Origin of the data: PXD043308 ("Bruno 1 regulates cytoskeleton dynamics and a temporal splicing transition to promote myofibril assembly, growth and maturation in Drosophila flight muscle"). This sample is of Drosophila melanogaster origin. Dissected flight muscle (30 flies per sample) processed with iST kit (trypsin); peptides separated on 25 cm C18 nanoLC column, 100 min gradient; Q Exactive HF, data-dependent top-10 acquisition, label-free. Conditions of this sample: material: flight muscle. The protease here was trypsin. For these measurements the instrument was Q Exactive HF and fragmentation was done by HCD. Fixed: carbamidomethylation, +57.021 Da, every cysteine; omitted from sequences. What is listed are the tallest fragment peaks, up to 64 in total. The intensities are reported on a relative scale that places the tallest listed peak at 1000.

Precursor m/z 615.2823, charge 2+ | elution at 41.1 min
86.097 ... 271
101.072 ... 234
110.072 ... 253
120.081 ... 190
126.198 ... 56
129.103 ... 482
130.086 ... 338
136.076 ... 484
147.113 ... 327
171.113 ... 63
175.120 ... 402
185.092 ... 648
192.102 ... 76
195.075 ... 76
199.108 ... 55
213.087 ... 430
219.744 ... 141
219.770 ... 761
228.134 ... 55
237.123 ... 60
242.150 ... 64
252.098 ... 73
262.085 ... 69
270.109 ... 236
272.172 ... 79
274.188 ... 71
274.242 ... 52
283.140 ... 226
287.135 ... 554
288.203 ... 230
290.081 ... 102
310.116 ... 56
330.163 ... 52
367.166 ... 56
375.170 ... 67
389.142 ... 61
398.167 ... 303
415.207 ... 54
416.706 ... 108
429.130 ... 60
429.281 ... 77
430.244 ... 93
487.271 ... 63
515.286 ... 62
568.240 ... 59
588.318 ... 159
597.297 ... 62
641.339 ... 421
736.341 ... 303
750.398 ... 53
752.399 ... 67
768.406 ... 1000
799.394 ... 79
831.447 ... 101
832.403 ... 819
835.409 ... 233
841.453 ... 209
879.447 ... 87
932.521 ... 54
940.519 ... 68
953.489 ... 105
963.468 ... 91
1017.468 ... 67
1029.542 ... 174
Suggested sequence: DPGQPM(ox)TGPWK (firm, 99%)
Molecular formula: C54H80N14O17S
Monoisotopic mass: 1228.5547 Da
Intensity explained: 46%
Cleavages seen: 7 of 10
Organism: Drosophila melanogaster
Observed mass: 1228.550 Da
Residues the ladder does not order: D1-P2, P5-M6, P9-W10
Ion assignments: 768.406 (y7-CH4SO) | 832.403 (y7) | 185.092 (a2) | 129.103 (y1-H2O) | 213.087 (b2) | 130.086 (y1-NH3) | 147.113 (y1) | 398.167 (b4) | 270.109 (b3) | 101.072 (immonium Q) | 283.140 (PGQ internal) | 588.318 (y5) | 416.706 (y7^2+) | 953.489 (y9-CH4SO) | 430.244 (y3) | 195.075 (b2-H2O) | 252.098 (b3-H2O) | 487.271 (y4)